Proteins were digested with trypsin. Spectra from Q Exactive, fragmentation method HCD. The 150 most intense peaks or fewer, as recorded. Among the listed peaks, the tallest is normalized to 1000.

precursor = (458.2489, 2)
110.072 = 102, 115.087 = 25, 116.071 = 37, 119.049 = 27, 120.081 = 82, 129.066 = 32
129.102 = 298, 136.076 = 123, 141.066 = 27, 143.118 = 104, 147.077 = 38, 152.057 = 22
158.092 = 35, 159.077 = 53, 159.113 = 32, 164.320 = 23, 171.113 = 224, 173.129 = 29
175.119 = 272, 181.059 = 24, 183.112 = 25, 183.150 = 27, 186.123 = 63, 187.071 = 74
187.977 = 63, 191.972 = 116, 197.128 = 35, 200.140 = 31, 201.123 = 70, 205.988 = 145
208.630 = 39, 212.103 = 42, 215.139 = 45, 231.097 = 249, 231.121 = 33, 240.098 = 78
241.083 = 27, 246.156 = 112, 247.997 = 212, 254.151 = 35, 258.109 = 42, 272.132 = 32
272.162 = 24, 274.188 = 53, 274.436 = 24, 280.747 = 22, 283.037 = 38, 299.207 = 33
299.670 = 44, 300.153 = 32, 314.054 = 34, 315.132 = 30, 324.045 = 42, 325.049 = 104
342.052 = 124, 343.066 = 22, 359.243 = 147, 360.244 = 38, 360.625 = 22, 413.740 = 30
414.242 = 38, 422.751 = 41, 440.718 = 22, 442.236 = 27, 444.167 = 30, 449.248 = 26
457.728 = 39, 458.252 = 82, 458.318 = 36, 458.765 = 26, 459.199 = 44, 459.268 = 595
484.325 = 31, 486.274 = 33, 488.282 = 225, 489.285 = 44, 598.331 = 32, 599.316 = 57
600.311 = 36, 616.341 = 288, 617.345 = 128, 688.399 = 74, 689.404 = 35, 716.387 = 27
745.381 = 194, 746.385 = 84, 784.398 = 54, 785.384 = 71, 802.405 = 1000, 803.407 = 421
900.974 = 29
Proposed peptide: IGEQELAR
ID confidence: tentative, 50%
Other possibilities: LGEQELAR (tentative, 50%)
The I/L forms fit the peaks equally well.
Peak annotations (first sequence): {"143.118": "a2", "158.092": "y1-17", "159.077": "int GE-28", "171.113": "b2", "175.119": "y1", "187.071": "int GE", "240.098": "int EQ-18", "246.156": "y2", "258.109": "int EQ", "272.162": "a3", "299.670": "y5-18^2", "300.153": "b3", "315.132": "int GEQ", "359.243": "y3", "360.244": "y3 iso1", "488.282": "y4", "489.285": "y4 iso1", "598.331": "y5-18", "599.316": "y5-17", "616.341": "y5", "617.345": "y5 iso1", "745.381": "y6", "746.385": "y6 iso1", "784.398": "y7-18", "785.384": "y7-17", "802.405": "y7", "803.407": "y7 iso1"}